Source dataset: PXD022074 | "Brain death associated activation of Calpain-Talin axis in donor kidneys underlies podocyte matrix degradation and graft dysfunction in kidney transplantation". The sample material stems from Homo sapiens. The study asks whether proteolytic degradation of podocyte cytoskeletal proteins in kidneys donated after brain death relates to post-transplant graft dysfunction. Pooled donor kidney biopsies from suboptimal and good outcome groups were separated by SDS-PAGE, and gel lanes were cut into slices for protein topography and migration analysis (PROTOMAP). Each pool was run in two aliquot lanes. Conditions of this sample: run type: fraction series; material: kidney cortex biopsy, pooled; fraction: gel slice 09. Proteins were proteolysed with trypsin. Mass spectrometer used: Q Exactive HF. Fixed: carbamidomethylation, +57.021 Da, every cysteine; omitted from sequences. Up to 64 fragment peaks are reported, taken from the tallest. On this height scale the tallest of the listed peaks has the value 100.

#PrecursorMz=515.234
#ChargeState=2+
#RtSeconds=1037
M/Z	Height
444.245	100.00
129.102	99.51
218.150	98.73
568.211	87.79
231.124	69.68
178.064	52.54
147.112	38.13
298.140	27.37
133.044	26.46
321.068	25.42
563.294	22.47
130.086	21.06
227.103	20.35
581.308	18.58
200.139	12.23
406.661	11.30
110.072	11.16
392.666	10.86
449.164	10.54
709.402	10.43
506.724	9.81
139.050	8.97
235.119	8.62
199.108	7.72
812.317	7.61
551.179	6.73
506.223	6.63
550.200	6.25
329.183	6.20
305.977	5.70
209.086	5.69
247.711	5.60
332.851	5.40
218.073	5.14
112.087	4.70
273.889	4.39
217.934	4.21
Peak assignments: {"147.112": "y1+", "218.150": "y2+", "444.245": "y4+", "581.308": "y5+", "709.402": "y6+", "321.068": "b2+", "449.164": "b3+", "812.317": "b6+", "406.661": "b6++", "129.102": "y1-H2O+", "130.086": "y1-NH3+", "200.139": "y2-H2O+", "329.183": "y3-H2O+", "563.294": "y5-H2O+", "568.211": "b4-H2O+", "133.044": "a1+", "506.724": "p-NH3++", "199.108": "internal-PE-CO", "227.103": "internal-PE", "235.119": "internal-HP", "298.140": "internal-PEA", "110.072": "imm H"}
Ranked matches: {"CCKHPEAK": "99%"}
Modifications: only the fixed ones; Explained intensity: 77%; From protein: Albumin (ALB, P02768); Measured neutral mass: 1028.453 Da